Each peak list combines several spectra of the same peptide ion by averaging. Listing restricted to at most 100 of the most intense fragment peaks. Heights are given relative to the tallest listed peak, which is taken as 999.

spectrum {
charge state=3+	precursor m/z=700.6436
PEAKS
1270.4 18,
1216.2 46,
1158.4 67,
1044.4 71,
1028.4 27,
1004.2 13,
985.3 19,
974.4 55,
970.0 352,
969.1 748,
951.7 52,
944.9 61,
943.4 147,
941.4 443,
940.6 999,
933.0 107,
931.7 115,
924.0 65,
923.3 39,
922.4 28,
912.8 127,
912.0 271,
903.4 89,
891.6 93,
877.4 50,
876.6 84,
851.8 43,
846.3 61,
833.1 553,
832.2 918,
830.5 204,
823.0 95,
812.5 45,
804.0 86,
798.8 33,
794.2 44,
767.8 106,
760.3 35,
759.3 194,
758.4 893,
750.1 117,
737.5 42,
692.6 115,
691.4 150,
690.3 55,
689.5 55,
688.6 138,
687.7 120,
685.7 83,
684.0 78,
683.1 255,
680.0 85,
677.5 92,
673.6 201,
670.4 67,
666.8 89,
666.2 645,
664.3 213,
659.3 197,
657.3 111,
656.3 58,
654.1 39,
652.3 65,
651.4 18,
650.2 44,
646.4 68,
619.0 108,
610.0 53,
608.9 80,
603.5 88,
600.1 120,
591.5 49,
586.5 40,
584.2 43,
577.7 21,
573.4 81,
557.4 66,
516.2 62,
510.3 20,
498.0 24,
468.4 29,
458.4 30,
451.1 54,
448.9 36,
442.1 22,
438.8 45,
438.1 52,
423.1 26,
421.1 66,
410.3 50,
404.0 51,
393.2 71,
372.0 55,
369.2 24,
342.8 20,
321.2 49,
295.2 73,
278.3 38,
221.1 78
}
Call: YGGC[Carbamidomethyl]FGLEC[Carbamidomethyl]LIEQDHSSK
Chance of being right: 0.99
Alternative assignments: nothing close
Mods: carbamidomethylation on C4 and carbamidomethylation on C9
Formula: C89H134N24O31S2
Calculated mass: 2098.9088 Da
Matched intensity: 43%
Backbone bonds with an ion: 13 of 17
Protein match: NuA4 acetyltransferase complex subunit Tra2 (tra2, Q10064)
Residues: 1126-1143
Species: Schizosaccharomyces pombe
Stretches of unproven order: G6-L7, E12-Q13, S16-K18
Ion assignments: 221.1 [b2+] | 321.2 [y3+] | 438.1 [b4+] | 458.4 [y4+] | 573.4 [y5+] | 608.9 [y10++] | 664.3 [y11-H2O++] | 673.6 [y11++] | 691.4 [b12-H2O++] | 758.4 [y13++] | 823.0 [y14-H2O++] | 830.5 [y7+] | 832.2 [y14++] | 912.0 [y15++] | 940.6 [y16++] | 943.4 [y8+] | 969.1 [y17++] | 1044.4 [b9+]

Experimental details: Biological source: Schizosaccharomyces pombe. Fragmentation was done with CID. Expect fragment mass errors of up to 0.5 m/z.